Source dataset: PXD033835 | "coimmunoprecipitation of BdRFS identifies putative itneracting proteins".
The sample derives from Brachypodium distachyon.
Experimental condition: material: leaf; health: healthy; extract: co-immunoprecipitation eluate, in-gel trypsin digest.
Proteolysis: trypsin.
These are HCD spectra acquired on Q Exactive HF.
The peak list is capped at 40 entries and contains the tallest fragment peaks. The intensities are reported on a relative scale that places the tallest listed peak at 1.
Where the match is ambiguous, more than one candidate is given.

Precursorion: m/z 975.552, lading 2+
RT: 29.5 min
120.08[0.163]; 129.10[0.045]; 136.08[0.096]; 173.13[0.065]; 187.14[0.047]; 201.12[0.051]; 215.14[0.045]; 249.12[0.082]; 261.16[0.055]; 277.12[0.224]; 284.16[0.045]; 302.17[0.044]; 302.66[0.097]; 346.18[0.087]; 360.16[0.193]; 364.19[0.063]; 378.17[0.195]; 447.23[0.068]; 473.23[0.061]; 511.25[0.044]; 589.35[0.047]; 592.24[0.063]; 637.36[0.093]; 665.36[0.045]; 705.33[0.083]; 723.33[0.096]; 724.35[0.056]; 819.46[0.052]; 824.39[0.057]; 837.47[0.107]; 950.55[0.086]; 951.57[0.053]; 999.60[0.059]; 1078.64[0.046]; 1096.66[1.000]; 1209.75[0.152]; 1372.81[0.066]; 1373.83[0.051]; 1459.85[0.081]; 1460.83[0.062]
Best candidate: FETLSYLPPLTVESLLK - 0.99
Theoretical neutral mass: 1949.0761 Da | Intensity explained: 76% | Bonds covered: 8 of 16
Explained peaks:
120.08[0.163] [imm F]; 129.10[0.045] [y1-H2O]; 136.08[0.096] [imm Y]; 173.13[0.065] [int LS-CO]; 187.14[0.047] [int TL-CO]; 201.12[0.051] [int LS]; 215.14[0.045] [int TL]; 249.12[0.082] [a2]; 261.16[0.055] [none]; 277.12[0.224] [b2]; 284.16[0.045] [int TLS-H2O]; 302.17[0.044] [int TLS]; 302.66[0.097] [none]; 346.18[0.087] [int LSY-H2O]; 360.16[0.193] [b3-H2O]; 364.19[0.063] [int LSY]; 378.17[0.195] [b3]; 447.23[0.068] [none]; 473.23[0.061] [b4-H2O]; 511.25[0.044] [none]; 589.35[0.047] [y5]; 592.24[0.063] [none]; 637.36[0.093] [int PPLTVE]; 665.36[0.045] [none]; 705.33[0.083] [none]; 723.33[0.096] [b6-H2O]; 724.35[0.056] [none]; 819.46[0.052] [none]; 824.39[0.057] [none]; 837.47[0.107] [none]; 950.55[0.086] [none]; 951.57[0.053] [none]; 999.60[0.059] [y9]; 1078.64[0.046] [y10-H2O]; 1096.66[1.000] [y10]; 1209.75[0.152] [y11]; 1372.81[0.066] [y12]; 1373.83[0.051] [none]; 1459.85[0.081] [y13]; 1460.83[0.062] [none]